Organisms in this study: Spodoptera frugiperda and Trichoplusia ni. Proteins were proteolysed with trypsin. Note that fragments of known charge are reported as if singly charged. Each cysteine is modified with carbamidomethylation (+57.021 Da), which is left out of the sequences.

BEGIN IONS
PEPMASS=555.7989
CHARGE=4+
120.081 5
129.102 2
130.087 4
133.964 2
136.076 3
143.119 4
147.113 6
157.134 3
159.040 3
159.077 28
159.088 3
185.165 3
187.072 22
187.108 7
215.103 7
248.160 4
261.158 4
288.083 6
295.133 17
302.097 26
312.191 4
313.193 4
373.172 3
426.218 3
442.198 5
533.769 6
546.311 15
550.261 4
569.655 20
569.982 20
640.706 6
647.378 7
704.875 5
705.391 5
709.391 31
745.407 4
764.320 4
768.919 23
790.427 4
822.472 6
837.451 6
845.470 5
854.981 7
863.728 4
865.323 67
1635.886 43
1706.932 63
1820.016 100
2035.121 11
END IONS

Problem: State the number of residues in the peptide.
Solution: The peptide has 19 residues.

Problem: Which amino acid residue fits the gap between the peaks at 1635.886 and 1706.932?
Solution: Taking the difference yields 71.046, in agreement with alanine (A), residue mass 71.037.

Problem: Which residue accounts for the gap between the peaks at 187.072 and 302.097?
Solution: Subtraction gives 115.025, which matches the residue mass of aspartate (D) (115.027).

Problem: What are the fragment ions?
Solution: y1 +K (147.113), y10^2+ (647.378), y11^2+ +D (704.875), y12^2+ +Q (768.919), y13 +V (1635.886), y14 +A (1706.932), y14^3+ (569.655), y15 +L (1820.016), b2 +DA (187.072), b3 +D (302.097), y1-18 (129.102), y1-17 (130.087), y14-17^2+ (845.470), a2 (159.077), internal DV-28 (187.108), internal DV (215.103)

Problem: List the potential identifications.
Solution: DADVLAVQDLREHVRQIDK
How sure: almost certain, 99%
Lower-ranked matches: -

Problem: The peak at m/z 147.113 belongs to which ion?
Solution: The peak at m/z 147.113 is the ion y1, which here means the last residue (K), charge 1+.

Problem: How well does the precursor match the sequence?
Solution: From the calculated m/z, 555.7987, an error of +0.3 ppm follows.